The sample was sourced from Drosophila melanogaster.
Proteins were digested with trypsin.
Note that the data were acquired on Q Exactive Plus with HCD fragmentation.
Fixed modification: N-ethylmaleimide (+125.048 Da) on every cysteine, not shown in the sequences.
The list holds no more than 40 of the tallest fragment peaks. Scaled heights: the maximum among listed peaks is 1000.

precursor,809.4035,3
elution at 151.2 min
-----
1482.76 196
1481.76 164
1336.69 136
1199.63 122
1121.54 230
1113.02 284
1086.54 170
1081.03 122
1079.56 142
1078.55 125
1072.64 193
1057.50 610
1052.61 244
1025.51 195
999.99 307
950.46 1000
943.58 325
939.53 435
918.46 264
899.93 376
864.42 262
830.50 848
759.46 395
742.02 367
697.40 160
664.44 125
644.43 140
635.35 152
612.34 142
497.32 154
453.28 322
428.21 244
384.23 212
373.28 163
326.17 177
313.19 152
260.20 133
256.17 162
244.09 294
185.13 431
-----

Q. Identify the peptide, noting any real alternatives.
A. ALQDVTADEFHLCM(ox)TILGATK(+8) 99%

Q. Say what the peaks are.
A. y(2) 256.17, y(4) 384.23, y(5) 497.32, y(9) 1086.54, y(10) 1199.63, y(11) 1336.69, y(14)++ 864.42, y(15)++ 899.93, y(16)++ 950.46, y(17)++ 999.99, y(18)++ 1057.50, y(19)++ 1121.54, b(2) 185.13, b(3) 313.19, b(4) 428.21, y(16)-CH4SO++ 918.46, y(18)-CH4SO++ 1025.51, y(19)-NH3++ 1113.02, internal QD 244.09

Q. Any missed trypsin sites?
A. No missed sites.

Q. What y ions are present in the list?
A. y2, y4, y5, y9, y10, y11, y14, y15, y16, y17, y18 and y19.